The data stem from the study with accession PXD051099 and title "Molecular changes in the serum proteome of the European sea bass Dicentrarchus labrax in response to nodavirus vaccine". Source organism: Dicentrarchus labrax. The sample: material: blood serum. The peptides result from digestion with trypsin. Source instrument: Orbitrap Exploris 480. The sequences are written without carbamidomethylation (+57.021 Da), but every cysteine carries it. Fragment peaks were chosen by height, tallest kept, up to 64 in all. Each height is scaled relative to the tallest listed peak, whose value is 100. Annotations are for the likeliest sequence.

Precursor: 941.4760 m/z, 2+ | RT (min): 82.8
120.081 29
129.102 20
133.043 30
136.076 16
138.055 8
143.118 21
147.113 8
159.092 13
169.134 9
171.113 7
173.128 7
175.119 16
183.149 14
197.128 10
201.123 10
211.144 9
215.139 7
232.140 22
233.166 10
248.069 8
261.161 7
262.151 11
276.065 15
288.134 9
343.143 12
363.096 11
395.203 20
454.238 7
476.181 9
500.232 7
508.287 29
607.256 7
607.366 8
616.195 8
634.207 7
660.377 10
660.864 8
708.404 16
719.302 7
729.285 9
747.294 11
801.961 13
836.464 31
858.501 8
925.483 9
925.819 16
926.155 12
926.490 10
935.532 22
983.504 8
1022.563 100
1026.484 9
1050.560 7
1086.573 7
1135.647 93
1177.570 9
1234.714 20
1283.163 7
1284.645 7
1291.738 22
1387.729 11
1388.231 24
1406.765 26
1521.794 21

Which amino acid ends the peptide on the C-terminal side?
That is arginine (R).

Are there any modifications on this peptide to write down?
Yes. What should be reported: deamidation on N5.

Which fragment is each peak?
175.12,y1
232.14,y2
395.20,y3
508.29,y4
708.40,y6
836.46,y7
935.53,y8
1022.56,y9
1135.65,y10
1234.71,y11
1291.74,y12
1406.77,y13
1521.79,y14
201.12,b2
476.18,b4
747.29,b7
343.14,b3-H2O
729.29,b7-H2O
173.13,a2
719.30,a7
248.07,int SC
276.07,int CD
363.10,int SCD
133.04,C(cam) immonium
136.08,Y immonium

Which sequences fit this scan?
LSCDN[Deamidated]GVISVQTVLYGR
ID confidence: 0.99

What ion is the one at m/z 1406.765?
That's y13 at m/z 1406.765, in other words the last 13 residues (NGVISVQTVLYGR), charge 1+.

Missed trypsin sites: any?
No site was missed.